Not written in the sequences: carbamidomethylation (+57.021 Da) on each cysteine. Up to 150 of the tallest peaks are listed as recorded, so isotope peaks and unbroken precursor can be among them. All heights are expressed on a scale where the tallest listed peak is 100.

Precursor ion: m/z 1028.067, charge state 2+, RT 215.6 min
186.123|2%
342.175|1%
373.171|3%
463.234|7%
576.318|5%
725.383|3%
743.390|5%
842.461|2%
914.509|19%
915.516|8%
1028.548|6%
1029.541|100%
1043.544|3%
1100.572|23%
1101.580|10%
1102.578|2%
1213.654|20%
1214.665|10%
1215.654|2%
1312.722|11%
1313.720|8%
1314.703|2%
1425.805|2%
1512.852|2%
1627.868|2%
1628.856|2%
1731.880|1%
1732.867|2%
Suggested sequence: VASGLDSLVLGEPQILGQMK
Conf.: probable
Other possibilities: none close
Modifications: none; Theoretical neutral mass: 2054.1082 Da; Intensity explained: 55%; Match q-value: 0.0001; Protein match: Glutamyl-tRNA reductase (hemA, Q88PW6); Protein's organism: Pseudomonas putida
Ion assignments:
mz,ion
373.17,int SGLD
463.23,y4
576.32,y5
725.38,b8-H2O
743.39,b8
842.46,b9
914.51,y8
915.52,y8 M+1
1043.54,y9
1100.57,y10
1101.58,y10 M+1
1102.58,y10 M+2
1213.65,y11
1214.67,y11 M+1
1312.72,y12
1313.72,y12 M+1
1425.81,y13
1512.85,y14
1627.87,y15

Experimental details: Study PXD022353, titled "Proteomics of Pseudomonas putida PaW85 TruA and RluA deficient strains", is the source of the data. This one is from Pseudomonas putida KT2440. Sample conditions: strain: PaW85 (KT2440 isogenic); material: whole cells; genotype: truA deletion; medium: M9 glucose + casamino acids; time: mid-log phase. The enzyme used for digestion was trypsin. The mass spectrometer was LTQ Orbitrap XL.